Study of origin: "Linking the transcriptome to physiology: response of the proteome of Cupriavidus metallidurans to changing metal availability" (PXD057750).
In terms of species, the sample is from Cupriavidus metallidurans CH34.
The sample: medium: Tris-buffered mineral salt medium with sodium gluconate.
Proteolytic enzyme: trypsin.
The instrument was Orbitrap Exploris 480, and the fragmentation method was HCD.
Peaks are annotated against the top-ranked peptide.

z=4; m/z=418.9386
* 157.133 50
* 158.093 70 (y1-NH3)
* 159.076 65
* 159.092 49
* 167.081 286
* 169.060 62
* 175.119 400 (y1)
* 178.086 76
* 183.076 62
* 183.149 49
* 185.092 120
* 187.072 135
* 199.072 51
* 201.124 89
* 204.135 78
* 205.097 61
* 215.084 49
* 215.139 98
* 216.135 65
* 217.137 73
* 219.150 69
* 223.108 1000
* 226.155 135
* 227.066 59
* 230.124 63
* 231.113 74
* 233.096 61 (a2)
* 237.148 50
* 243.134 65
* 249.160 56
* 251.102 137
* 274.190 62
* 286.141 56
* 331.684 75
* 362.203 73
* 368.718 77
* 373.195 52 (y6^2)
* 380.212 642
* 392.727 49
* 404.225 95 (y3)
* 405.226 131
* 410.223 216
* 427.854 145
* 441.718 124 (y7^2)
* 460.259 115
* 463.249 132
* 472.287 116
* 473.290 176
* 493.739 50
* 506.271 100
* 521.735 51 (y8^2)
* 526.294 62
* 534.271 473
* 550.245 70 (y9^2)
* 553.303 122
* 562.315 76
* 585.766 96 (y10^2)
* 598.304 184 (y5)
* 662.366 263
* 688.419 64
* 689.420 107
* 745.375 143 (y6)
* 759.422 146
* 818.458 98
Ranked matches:
- EMLEAGC(cam)HFGHQTR (confident)
Modifications: carbamidomethylation on C7 | Formula: C69H105N23O22S2 | Error: +0.4 ppm | Intensity explained: 16% | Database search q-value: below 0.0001 | Organism: Cupriavidus metallidurans | Stretches of unproven order: E1-E4, G10-H11, Q12-T13
Probably mixed in: SYEDPKEVMR, 3+, precursor 418.53. Ions: b2 251.102, y3 405.226, y4 534.271, y5 662.366, y6 759.422